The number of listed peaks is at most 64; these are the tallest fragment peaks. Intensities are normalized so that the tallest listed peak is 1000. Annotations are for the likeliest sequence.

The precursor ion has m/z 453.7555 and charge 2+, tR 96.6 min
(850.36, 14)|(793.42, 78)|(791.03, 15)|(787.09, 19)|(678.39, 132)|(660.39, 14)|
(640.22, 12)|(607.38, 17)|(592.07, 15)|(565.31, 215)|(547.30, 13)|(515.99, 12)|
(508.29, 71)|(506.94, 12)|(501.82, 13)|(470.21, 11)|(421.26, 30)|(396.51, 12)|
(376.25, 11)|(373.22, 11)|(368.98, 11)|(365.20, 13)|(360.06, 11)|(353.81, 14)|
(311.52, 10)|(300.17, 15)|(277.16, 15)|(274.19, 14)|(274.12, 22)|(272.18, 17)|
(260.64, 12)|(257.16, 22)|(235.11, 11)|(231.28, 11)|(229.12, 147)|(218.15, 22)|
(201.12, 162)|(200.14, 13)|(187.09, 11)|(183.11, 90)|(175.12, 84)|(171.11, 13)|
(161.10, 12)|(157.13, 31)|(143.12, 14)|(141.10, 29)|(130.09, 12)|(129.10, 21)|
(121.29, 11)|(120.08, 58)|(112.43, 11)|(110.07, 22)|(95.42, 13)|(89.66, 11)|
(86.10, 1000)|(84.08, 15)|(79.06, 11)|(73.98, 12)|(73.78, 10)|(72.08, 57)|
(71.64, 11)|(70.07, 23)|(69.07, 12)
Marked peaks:
72.08,immonium V
86.10,immonium L/I
120.08,immonium F
143.12,int(LG-CO)
171.11,int(LG)
175.12,y1
201.12,a2
229.12,b2
235.11,int(SF)
257.16,y2-NH3
274.19,y2
421.26,y3
508.29,y4
547.30,y5-H2O
565.31,y5
660.39,y6-H2O
678.39,y6
793.42,y7
Match: LDLGSFVR (99%)
Calculated monoisotopic mass: 905.4971 Da
Explained intensity: 75%
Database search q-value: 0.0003
Stretches of unproven order: none

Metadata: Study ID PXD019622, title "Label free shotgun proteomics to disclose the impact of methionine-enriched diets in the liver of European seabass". Biological source: Dicentrarchus labrax. Sample details: material: liver; time: 85 days of feeding. Peptides were generated by digestion with trypsin. Analysis was carried out on Q Exactive.